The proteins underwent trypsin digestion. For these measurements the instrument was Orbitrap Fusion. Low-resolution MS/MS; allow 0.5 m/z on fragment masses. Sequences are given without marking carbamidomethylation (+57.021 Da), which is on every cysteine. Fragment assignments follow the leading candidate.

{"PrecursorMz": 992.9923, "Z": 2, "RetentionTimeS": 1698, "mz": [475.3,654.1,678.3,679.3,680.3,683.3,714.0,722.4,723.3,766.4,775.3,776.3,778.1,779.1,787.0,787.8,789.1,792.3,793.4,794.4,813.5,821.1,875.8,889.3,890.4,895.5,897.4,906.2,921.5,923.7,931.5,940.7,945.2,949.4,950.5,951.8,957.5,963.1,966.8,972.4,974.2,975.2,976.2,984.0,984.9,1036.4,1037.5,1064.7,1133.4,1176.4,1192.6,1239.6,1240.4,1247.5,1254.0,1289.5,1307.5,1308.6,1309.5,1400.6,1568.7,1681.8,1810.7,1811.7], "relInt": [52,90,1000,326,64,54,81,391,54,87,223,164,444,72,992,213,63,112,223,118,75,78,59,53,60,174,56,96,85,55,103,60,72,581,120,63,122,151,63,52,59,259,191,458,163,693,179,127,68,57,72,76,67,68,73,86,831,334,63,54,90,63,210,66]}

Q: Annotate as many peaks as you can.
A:
m/z 678.3: y5
m/z 793.4: y6
m/z 949.4: y7
m/z 722.4: y11^2+
m/z 787.0: y12^2+
m/z 957.5: y15^2+
m/z 792.3: b7
m/z 921.5: b8
m/z 1036.4: b9
m/z 1192.6: b10
m/z 1307.5: b11
m/z 1681.8: b14
m/z 1810.7: b15
m/z 1176.4: y9-NH3
m/z 654.1: y10^2+ or b11^2+
m/z 775.3: y6-H2O or b7-NH3
m/z 1289.5: b11-H2O or y10-NH3
m/z 984.0: precursor-H2O^2+
m/z 794.4: y6 isotope
m/z 950.5: y7 isotope
m/z 1037.5: b9 isotope
m/z 1308.6: b11 isotope
m/z 1811.7: b15 isotope

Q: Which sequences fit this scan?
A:
  AILDEHLEDRDFINER: high